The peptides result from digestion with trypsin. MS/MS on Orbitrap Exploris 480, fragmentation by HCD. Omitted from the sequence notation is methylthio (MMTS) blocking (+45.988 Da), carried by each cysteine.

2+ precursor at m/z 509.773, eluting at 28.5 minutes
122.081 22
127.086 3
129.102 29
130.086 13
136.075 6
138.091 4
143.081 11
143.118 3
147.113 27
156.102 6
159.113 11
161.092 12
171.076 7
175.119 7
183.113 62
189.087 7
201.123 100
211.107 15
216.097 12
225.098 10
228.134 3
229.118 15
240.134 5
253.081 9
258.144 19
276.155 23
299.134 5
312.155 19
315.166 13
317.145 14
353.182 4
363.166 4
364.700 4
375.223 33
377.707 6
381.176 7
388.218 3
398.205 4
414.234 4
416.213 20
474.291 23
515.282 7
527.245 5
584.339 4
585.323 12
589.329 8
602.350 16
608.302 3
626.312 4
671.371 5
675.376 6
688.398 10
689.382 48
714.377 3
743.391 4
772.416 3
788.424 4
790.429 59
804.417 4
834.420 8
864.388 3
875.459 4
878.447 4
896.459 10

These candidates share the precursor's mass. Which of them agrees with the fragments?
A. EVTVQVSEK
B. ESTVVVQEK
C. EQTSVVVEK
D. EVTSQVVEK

Result: D, EVTSQVVEK.

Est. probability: 0.99
Ions assigned: 201.123 [a2]; 790.429 [y7]; 689.382 [y6]; 375.223 [y3]; 129.102 [y1-H2O]; 147.113 [y1]; 474.291 [y4]; 276.155 [y2]; 416.213 [int. VTSQ]; 258.144 [y2-H2O]; 312.155 [b3-H2O]; 602.350 [y5]; 211.107 [b2-H2O]; 229.118 [b2]; 317.145 [int. TSQ]; 130.086 [y1-NH3]; 315.166 [int. SQV]; 216.097 [int. SQ]; 585.323 [y5-NH3]; 161.092 [int. TS-CO]; 189.087 [int. TS]; 171.076 [int. TS-H2O]; 527.245 [b5-H2O]; 671.371 [y6-H2O]; 299.134 [int. TSQ-H2O]; 584.339 [y5-H2O]; 626.312 [b6-H2O]; 743.391 [b7]; 414.234 [int. SQVV]; 772.416 [y7-H2O]; 228.134 [int. QV]